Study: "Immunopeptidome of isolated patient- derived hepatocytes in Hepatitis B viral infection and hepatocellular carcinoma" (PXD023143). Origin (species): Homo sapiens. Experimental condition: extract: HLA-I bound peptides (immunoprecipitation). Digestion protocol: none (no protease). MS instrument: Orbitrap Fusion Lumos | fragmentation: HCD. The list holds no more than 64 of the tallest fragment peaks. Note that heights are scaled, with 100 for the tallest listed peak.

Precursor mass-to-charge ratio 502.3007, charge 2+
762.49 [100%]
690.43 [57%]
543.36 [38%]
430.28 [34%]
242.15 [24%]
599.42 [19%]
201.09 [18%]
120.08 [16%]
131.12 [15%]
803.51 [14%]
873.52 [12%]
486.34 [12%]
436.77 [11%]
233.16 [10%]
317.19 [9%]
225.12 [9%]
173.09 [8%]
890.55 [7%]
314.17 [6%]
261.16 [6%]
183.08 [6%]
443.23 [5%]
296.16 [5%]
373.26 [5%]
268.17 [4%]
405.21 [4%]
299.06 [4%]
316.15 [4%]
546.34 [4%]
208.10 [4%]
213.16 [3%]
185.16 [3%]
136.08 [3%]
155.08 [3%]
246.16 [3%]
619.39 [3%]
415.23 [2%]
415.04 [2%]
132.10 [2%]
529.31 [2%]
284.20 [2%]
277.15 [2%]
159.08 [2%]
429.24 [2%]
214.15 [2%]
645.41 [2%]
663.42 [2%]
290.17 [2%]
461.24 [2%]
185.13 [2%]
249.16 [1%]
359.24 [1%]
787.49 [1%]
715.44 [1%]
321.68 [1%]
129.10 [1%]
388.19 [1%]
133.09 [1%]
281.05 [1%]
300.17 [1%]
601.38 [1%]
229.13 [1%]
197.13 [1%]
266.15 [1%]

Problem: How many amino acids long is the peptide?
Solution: Residues: 9.

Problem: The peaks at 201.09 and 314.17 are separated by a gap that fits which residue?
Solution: The residue matching the gap of 113.08 is leucine or isoleucine (L/I), residue mass 113.08.

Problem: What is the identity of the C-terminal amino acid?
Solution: The residue is alanine (A).

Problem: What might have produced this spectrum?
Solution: EAIFILARA
Confidence: firm, 99%

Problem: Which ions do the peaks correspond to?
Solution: y6 690.43; y5 543.36; y4 430.28; b2 201.09; F immonium 120.08; y7 803.51; internal-IF-CO 233.16; y3 317.19; a2 173.09; b3 314.17; internal-IF 261.16; b2-H2O 183.08; b4-H2O 443.23; b3-H2O 296.16; y2 246.16; b4 461.24; internal-AI 185.13; y3-NH3 300.17; y2-NH3 229.13
Probably co-isolated: LQYLLRVV, 2+, precursor 502.32. Ions: b2 242.15; y3 373.26; b3 405.21; y4 486.34; y5 599.42; y6 762.49; b6 787.49; y7 890.55